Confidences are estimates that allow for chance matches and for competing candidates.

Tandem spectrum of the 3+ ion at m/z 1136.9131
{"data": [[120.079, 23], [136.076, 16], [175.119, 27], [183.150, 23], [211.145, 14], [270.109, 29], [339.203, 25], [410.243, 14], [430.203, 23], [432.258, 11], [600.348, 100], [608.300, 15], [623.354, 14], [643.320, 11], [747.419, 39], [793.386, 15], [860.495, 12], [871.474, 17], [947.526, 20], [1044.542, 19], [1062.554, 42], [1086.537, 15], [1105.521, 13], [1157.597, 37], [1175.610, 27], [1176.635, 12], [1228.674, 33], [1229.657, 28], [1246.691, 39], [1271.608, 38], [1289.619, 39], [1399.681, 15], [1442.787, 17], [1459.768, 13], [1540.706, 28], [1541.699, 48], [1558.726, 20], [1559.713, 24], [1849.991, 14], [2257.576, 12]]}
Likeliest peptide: no reliable match
Neutral mass: 3407.717 Da

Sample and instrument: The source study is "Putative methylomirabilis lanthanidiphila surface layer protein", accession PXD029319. The sample was obtained from Candidatus Methylomirabilis lanthanidiphila. For digestion, trypsin was used. For these measurements the instrument was Q Exactive.